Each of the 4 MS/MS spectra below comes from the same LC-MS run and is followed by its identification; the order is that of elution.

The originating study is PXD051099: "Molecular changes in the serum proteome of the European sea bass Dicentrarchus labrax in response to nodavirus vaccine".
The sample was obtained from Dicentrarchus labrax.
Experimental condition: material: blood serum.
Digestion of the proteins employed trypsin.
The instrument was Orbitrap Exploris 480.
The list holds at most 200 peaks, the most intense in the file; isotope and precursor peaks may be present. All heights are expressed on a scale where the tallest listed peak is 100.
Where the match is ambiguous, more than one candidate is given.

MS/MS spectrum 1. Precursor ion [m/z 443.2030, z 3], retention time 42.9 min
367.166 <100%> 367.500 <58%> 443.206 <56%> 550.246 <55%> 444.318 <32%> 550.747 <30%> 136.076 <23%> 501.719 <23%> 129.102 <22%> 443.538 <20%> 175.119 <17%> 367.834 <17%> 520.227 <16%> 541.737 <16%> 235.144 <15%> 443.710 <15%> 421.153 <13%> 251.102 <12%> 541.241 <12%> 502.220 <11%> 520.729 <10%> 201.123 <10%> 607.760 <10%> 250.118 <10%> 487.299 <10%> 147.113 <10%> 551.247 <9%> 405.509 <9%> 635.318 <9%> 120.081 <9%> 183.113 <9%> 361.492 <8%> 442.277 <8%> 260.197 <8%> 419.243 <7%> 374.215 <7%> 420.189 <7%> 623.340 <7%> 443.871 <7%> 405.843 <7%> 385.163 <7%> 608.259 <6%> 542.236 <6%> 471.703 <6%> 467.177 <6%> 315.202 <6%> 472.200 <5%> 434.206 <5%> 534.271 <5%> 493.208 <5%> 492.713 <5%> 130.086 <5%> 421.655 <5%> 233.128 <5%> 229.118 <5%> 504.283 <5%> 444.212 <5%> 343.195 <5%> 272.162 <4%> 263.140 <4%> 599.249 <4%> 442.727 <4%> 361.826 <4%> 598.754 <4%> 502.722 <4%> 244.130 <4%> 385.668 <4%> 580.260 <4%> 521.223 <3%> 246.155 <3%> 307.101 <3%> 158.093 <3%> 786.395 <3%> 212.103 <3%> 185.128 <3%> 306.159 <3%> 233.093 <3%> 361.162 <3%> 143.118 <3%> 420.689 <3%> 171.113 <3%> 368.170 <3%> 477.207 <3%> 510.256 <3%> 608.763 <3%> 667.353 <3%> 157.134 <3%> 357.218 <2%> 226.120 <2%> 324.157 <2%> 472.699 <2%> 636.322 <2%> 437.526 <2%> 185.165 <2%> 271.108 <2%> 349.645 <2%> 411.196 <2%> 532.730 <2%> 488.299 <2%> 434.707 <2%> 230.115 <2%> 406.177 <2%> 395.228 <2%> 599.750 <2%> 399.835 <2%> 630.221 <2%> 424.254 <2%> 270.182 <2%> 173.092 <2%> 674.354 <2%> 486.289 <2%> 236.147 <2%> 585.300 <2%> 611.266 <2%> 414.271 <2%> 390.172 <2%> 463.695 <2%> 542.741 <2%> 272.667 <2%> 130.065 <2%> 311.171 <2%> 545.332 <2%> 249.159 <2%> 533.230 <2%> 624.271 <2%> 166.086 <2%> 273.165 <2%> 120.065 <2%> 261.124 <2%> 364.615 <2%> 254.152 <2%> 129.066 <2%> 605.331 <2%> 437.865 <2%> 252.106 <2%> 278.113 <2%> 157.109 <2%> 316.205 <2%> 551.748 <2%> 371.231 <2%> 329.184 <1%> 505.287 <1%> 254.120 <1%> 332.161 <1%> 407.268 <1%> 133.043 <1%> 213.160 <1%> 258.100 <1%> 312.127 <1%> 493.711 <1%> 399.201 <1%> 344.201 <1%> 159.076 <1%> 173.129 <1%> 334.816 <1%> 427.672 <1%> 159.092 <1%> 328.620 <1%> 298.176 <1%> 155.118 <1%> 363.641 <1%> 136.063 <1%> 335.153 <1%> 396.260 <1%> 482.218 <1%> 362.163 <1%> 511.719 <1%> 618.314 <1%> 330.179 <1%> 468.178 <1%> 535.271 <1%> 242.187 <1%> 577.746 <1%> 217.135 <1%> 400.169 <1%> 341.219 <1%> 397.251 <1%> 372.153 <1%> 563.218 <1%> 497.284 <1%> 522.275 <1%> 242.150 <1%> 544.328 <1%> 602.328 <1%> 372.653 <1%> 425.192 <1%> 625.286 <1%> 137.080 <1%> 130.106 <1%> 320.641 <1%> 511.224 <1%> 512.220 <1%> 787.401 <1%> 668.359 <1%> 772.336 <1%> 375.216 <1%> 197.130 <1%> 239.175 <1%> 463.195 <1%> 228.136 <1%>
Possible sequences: {"LDPYAQDLQAR plus a calcium ion in place of two protons (+37.947 Da), site not determined": "strong, 90%"}
Protein match: Apolipoprotein A-IV (A0A8C4DD04)
Peak labels:
367.166	y9+++
367.500	y9+++ isotope
443.206	precursor+++
550.246	y9++
550.747	y9++ isotope
136.076	Imm-Y
501.719	y8++
443.538	precursor+++ isotope
175.119	y1
367.834	y9+++ 2nd isotope
541.737	y9-NH3++
541.241	y9-H2O++
502.220	y8++ isotope
201.123	a2
607.760	y10++
487.299	y4
551.247	y9++ 2nd isotope
405.509	y10+++
374.215	y3
420.189	y7++
443.871	precursor+++ 2nd isotope
405.843	y10+++ isotope
608.259	y10++ isotope
542.236	y9-NH3++ isotope
493.208	y8-NH3++
492.713	y8-H2O++
229.118	b2
599.249	y10-NH3++
598.754	y10-H2O++
502.722	y8++ 2nd isotope
246.155	y2
158.093	y1-NH3
420.689	y7++ isotope
368.170	y9+++ 3rd isotope
608.763	y10++ 2nd isotope
437.526	precursor-NH3+++
488.299	y4 isotope
406.177	y10+++ 2nd isotope
599.750	y10-NH3++ isotope
542.741	y9-NH3++ 2nd isotope
437.865	precursor-NH3+++ isotope
157.109	y1-H2O
551.748	y9++ 3rd isotope
332.161	internal-PYA
312.127	y5-NH3++
493.711	y8-NH3++ isotope
334.816	y8+++
298.176	a3
335.153	y8+++ isotope
137.080	Imm-Y isotope
320.641	y5++
375.216	y3 isotope

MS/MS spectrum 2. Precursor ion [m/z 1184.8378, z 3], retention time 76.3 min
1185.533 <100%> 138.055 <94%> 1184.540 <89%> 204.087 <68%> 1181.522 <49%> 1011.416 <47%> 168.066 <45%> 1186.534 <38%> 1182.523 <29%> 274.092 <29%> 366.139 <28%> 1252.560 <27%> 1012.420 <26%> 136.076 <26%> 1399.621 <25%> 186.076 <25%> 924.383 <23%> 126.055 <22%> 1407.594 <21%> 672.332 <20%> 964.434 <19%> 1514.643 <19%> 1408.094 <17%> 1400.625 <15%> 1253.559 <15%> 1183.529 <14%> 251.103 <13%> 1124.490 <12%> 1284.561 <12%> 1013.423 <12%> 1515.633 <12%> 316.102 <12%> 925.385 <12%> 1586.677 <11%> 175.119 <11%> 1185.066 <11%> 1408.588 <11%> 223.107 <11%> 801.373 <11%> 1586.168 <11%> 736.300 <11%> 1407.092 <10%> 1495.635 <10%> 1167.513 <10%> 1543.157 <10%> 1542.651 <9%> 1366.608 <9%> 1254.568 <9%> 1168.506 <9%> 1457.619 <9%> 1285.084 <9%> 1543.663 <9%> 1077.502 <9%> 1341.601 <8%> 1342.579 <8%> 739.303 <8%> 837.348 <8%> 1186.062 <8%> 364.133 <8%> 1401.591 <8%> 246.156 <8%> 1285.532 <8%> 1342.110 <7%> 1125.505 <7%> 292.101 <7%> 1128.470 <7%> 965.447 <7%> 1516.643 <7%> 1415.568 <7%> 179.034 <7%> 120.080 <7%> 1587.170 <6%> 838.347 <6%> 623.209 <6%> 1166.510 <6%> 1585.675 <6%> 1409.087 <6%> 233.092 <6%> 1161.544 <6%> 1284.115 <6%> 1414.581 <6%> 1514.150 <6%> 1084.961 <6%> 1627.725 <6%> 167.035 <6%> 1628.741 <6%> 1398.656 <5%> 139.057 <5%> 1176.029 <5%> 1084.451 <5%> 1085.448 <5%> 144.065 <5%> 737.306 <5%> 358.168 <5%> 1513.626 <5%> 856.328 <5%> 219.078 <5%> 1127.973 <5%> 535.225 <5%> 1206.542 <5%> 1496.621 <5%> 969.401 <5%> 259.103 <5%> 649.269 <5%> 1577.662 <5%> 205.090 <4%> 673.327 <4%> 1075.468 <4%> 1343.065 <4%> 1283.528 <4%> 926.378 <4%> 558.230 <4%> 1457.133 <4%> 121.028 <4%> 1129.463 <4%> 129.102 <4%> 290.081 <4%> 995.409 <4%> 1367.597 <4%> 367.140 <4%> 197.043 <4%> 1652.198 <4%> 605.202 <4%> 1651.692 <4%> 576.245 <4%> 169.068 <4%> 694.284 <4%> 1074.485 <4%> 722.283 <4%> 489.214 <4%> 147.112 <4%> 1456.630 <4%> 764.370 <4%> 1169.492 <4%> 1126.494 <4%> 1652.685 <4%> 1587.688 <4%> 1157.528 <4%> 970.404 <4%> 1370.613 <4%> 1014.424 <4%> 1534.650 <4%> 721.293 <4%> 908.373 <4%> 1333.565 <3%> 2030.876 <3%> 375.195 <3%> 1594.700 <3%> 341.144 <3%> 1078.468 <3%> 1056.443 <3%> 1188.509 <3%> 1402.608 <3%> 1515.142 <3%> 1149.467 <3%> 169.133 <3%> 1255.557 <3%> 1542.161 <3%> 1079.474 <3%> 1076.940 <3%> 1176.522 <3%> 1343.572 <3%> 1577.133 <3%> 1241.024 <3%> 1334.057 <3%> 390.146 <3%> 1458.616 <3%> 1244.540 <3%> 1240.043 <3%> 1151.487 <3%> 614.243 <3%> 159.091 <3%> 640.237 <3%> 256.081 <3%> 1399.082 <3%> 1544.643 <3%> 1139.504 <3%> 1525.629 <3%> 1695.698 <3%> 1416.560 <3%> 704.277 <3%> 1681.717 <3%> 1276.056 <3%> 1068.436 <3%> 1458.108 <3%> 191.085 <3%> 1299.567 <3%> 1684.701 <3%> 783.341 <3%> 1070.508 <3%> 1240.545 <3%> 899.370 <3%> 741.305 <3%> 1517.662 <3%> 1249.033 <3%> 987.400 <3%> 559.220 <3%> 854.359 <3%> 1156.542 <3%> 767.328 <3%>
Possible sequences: {"YSMSGNVMDAQLSHNC[Carbamidomethyl]ELDFAGLSSTSNC[Carbamidomethyl]EAR isolated at M+1": "very strong, 98%"}
Molecular formula: C143H223N43O55S4 | Share of listed intensity explained: 39% | Protein match: Apolipoprotein Ba (apoba, A0A8C4DSJ0) | Order taken from the database: Y1-S2, D9-L12, N15-E17
Peak labels:
1181.522	y11
1011.416	y9
1182.523	y11 isotope
1252.560	y12
1012.420	y9 isotope
136.076	Imm-Y
1399.621	y13
924.383	y8
1407.594	y25++ isotope
1514.643	y14
1408.094	y25++ 2nd isotope
1400.625	y13 isotope
1253.559	y12 isotope
1183.529	y11 2nd isotope
251.103	b2
1124.490	y10
1013.423	y9 2nd isotope
925.385	y8 isotope
1586.677	y29++ 2nd isotope
175.119	y1
1408.588	y25++ 3rd isotope
223.107	a2
1586.168	y29++ isotope
736.300	y6
1407.092	y25++
1543.157	y28++ 2nd isotope
1542.651	y28++ isotope
1254.568	y12 2nd isotope
1543.663	y28++ 3rd isotope
1341.601	y24++
739.303	b7
837.348	y7
364.133	b3-H2O
246.156	y2
1342.110	y24++ isotope
1128.470	y20++ isotope
120.080	Imm-F
1587.170	y29++ 3rd isotope
838.347	y7 isotope
623.209	b6-NH3
1585.675	y29++
233.092	b2-H2O
1084.961	y19++ isotope
1627.725	y15
1628.741	y15 isotope
1084.451	y19++
737.306	y6 isotope
358.168	y3-NH3
1513.626	y27++
1127.973	y20++
535.225	y4
259.103	internal-SGN
649.269	y5
1075.468	y19-H2O++
1457.133	y26++ isotope
722.283	b7-NH3
1456.630	y26++
1014.424	y9 3rd isotope
721.293	b7-H2O
2030.876	y18
375.195	y3
1542.161	y28++
1076.940	b19++
1577.133	y29-NH3++
390.146	internal-MSGN
1240.043	y22-NH3++
640.237	b6
1068.436	b19-NH3++
1240.545	y22-NH3++ isotope

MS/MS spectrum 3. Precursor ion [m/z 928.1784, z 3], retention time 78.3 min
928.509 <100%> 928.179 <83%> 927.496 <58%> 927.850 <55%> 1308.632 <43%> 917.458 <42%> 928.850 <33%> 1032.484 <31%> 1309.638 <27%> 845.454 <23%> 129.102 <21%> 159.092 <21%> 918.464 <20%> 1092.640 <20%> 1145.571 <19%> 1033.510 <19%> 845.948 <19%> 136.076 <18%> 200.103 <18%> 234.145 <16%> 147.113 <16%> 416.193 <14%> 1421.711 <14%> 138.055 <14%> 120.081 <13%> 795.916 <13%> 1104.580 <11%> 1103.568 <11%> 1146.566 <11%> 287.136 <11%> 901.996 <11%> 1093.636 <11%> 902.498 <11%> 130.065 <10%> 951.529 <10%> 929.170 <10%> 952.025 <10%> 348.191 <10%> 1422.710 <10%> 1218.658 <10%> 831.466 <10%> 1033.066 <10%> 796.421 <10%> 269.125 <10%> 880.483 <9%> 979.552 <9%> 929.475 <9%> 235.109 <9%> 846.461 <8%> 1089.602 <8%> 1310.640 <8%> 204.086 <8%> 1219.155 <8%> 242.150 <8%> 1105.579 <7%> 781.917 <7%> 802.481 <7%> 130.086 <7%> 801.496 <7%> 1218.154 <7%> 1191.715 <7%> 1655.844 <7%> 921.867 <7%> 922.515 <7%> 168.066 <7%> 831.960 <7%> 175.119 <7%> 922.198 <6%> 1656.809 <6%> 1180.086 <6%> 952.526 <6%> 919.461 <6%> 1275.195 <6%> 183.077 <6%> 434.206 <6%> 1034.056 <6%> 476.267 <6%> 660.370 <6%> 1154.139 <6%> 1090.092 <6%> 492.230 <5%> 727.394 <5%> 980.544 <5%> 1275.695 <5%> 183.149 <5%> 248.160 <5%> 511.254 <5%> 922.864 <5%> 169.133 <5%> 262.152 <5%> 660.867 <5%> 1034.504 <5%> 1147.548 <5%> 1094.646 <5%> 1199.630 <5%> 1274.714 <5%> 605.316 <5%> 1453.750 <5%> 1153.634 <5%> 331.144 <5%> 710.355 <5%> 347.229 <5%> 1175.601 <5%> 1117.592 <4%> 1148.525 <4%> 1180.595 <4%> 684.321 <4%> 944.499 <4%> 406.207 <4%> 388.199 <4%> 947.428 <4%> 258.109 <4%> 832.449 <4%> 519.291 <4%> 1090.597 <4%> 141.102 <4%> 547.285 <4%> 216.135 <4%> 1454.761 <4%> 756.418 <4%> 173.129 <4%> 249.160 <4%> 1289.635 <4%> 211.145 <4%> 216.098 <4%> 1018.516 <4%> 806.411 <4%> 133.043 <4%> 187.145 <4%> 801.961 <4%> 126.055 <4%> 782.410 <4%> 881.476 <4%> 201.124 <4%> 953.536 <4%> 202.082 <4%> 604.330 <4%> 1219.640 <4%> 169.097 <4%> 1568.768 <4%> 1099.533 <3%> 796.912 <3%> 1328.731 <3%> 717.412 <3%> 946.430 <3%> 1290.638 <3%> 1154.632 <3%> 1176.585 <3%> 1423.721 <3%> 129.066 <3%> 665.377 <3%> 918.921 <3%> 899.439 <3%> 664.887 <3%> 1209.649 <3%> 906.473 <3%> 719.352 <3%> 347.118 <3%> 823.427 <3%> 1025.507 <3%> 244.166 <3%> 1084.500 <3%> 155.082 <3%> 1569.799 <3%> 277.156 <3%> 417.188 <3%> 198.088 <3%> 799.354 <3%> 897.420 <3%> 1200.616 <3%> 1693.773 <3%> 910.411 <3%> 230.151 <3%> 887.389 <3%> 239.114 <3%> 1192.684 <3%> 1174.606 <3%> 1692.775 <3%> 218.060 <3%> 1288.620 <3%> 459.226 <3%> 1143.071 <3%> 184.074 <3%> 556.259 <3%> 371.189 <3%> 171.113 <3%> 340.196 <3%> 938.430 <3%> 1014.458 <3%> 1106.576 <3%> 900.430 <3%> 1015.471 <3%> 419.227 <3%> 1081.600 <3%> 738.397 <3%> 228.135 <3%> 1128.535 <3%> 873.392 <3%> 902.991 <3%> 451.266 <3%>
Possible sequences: {"GALLVDRVEQKEDHVLVYIQELSK isolated at M+1": "very strong, 99%"}
Molecular formula: C124H205N33O39 | Share of listed intensity explained: 39% | Protein match: Alpha-2-macroglobulin (LOC127362163, A0A8P4KEH9) | Order taken from the database: G1-A2, L4-Q10, K11-D13
Peak labels:
928.509	precursor+++ 2nd isotope
928.179	precursor+++ isotope
927.850	precursor+++
928.850	precursor+++ 3rd isotope
845.454	b15++
129.102	y1-H2O
1092.640	y9
845.948	b15++ isotope
136.076	Imm-Y
234.145	y2
147.113	y1
795.916	b14++
901.996	b16++
1093.636	y9 isotope
902.498	b16++ isotope
951.529	b17++
952.025	b17++ isotope
1218.658	b21++ isotope
1033.066	b18++
796.421	b14++ isotope
880.483	y7
979.552	y8
1089.602	b19++
1219.155	b21++ 2nd isotope
242.150	b3
130.086	y1-NH3
1218.154	b21++
1191.715	y10
952.526	b17++ 2nd isotope
476.267	y4
1154.139	b20++ isotope
727.394	b13++
1094.646	y9 2nd isotope
1274.714	b22++
1453.750	b13
1153.634	b20++
347.229	y3
216.135	y2-H2O
1454.761	b13 isotope
604.330	y5
717.412	y6
1154.632	b20++ 2nd isotope
129.066	b2
664.887	y11++
1209.649	b21-NH3++
906.473	y15-NH3++
1192.684	b11-NH3
1081.600	b10

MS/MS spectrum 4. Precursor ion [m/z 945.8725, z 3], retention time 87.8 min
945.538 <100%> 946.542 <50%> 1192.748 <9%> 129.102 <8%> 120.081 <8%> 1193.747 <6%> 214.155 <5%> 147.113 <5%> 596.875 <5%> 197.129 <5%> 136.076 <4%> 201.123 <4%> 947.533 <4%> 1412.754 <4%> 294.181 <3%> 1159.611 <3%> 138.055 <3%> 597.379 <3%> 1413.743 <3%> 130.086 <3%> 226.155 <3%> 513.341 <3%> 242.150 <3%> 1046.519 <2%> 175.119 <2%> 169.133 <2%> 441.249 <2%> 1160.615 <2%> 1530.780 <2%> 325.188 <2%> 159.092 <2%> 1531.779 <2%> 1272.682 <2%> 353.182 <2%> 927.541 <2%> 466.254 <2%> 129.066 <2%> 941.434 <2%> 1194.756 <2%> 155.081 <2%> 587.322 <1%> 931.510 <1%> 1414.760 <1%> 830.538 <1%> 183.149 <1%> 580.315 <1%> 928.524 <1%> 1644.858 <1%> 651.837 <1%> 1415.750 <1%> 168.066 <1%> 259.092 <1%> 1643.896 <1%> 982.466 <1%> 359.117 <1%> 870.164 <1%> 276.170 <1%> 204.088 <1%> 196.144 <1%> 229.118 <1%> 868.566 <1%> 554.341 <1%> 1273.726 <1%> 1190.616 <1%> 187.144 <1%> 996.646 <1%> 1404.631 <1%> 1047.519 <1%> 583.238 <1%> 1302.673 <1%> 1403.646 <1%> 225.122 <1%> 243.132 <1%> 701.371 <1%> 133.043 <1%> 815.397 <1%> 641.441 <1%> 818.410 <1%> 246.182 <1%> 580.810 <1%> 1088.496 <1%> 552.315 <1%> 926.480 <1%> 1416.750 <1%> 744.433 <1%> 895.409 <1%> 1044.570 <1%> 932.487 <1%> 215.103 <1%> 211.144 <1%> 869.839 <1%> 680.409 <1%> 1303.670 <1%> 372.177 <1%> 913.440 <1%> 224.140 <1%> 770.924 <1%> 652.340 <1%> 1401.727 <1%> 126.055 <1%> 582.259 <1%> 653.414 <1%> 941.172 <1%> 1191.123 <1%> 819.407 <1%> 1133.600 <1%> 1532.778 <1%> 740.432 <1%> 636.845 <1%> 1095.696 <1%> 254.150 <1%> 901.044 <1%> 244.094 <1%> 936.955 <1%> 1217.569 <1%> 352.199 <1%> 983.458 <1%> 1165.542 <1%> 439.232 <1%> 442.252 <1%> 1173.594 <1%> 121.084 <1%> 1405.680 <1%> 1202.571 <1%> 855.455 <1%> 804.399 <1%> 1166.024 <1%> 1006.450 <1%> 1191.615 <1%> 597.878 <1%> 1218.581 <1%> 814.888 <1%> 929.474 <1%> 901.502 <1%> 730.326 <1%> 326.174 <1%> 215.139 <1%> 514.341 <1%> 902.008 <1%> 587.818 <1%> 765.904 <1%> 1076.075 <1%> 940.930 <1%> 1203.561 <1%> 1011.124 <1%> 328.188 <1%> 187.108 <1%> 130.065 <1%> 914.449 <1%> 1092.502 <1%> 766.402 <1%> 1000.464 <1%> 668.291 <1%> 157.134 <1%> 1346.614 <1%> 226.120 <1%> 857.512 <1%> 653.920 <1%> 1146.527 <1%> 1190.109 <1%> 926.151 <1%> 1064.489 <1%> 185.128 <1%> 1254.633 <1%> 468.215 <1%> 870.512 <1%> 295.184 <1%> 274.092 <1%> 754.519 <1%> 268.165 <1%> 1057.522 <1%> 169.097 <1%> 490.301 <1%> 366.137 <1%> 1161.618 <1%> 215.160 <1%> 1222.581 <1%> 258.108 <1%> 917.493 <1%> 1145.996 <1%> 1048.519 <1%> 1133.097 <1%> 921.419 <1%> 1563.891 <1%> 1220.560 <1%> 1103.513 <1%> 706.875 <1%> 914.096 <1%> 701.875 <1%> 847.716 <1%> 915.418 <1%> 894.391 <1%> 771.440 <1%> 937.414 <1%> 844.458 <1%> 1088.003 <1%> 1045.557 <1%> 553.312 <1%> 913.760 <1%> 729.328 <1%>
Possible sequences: {"DIPINHNLELIQ[Deamidated]ELPVQNLKPAVVK": "very strong, 98%"}
Molecular formula: C129H215N33O38 | Share of listed intensity explained: 22% | Order taken from the database: D1-I2, I4-N7, V16-Q17, P21-V23
Peak labels:
1192.748	y11
129.102	y1-H2O
1193.747	y11 isotope
147.113	y1
596.875	y11++
201.123	a2
1159.611	b10
597.379	y11++ isotope
130.086	y1-NH3
513.341	y5
1046.519	b9
1160.615	b10 isotope
1530.780	b13
325.188	internal-PIN
1531.779	b13 isotope
1272.682	b11
1194.756	y11 2nd isotope
580.315	b10++
1643.896	b14
229.118	b2
868.566	y8
1047.519	b9 isotope
701.371	b12++
641.441	y6
246.182	y2
552.315	internal-PVQNL
869.839	y23+++
680.409	internal-PVQNLK
372.177	internal-IQ[Deamidated]E
1401.727	b12
653.414	y12++
1532.778	b13 2nd isotope
636.845	b11++
1095.696	y10
439.232	internal-PVQN
804.399	b7
597.878	y11++ 2nd isotope
326.174	b3
514.341	y5 isotope
765.904	b13++
766.402	b13++ isotope
653.920	y12++ isotope
754.519	y7
268.165	internal-PAV
490.301	y9-NH3++
1161.618	b10 2nd isotope
917.493	b8
1048.519	b9 2nd isotope
1563.891	y14
701.875	b12++ isotope